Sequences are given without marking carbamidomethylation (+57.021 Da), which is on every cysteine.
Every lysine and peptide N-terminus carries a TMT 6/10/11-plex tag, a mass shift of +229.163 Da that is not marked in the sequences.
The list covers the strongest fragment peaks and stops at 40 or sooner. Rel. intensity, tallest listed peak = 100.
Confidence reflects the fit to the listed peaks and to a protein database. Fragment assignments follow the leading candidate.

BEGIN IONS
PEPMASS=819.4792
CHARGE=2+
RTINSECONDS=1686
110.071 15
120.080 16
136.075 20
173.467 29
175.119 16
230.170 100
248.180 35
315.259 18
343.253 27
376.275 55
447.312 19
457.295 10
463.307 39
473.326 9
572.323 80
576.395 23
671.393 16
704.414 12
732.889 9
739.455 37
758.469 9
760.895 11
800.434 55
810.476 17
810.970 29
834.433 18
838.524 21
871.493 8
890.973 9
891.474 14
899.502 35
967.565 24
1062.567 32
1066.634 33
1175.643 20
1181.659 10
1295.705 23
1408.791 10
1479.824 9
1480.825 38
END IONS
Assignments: y1 +K = 376.275, y2 +S = 463.307, y3 +I = 576.395, y4 +Y = 739.455, y5 +V = 838.524, y6 +E = 967.565, y7 +V = 1066.634, y8 +D = 1181.659, y9 +N = 1295.705, b1 +L = 343.253, b2 +N = 457.295, b3 +D = 572.323, b4 +V = 671.393, b5 +E = 800.434, b6 +V = 899.502, b7 +Y = 1062.567, b8 +I = 1175.643, a1 = 315.259, precursor-H2O++ = 810.476, precursor-NH3++ = 810.970, immonium Y = 136.075, whole tag = 230.170
Leading candidate: LNDVEVYISK [firm]
Elemental formula: C69[13C]8H126N14[15N]2O22
Backbone bonds with an ion: 9 of 9
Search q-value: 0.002
Order not fixed by the main ion series: none

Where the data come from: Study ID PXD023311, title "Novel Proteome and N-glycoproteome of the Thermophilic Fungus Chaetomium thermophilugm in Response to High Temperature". The sample derives from Thermochaetoides thermophila. Sample conditions: strain: CGMCC 3.17990; material: mycelium; medium: CCM medium; time: 3 days growth; temperature: 30, 50 and 55 °C mixed in one TMT set; fraction: 4. Protease for the digest: trypsin. MS2 spectra: HCD, acquired on Q Exactive Plus.